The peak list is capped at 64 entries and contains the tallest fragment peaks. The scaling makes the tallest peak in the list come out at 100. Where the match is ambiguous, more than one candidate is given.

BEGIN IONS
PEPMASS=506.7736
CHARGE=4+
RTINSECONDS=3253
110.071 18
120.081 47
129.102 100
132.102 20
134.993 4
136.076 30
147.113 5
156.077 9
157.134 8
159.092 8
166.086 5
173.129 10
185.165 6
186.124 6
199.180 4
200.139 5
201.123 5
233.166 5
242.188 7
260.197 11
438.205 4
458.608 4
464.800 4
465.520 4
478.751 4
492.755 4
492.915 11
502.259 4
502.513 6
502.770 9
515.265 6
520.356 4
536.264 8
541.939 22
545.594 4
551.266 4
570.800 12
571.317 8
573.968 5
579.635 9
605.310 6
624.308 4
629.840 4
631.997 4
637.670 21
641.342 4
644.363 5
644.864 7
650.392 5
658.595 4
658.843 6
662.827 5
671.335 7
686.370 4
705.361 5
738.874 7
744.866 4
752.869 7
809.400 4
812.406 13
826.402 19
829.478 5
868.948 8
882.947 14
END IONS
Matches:
1. PREDRATWKSNYFLKI - 0.90
Modified residues: none
Elemental formula: C93H142N26O25
Calculated monoisotopic mass: 2023.0639 Da
Backbone bonds with an ion: 6 of 15
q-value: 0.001
Observed mass: 2023.065 Da
Interpreted peaks: 132.10 is y1 +I, 260.20 is y2 +K, 520.36 is y4 +FL, 570.80 is b9++, 671.34 is b11++ +SN, 752.87 is b12++ +Y, 551.27 is b13+++ +F, 882.95 is b14++ +L, 242.19 is y2-H2O, 809.40 is b7-NH3, 605.31 is b10-H2O++, 662.83 is b11-NH3++, 502.51 is p-NH3++++, 120.08 is imm F, 136.08 is imm Y, 159.09 is imm W

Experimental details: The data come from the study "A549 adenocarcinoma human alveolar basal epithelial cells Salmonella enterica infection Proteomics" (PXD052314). Species listed for the study: Escherichia coli and Homo sapiens. Sample details: strain: A549; material: cells. The peptides went into the measurement without being digested by a protease. Spectra were acquired by HCD fragmentation; the instrument was Orbitrap Exploris 480.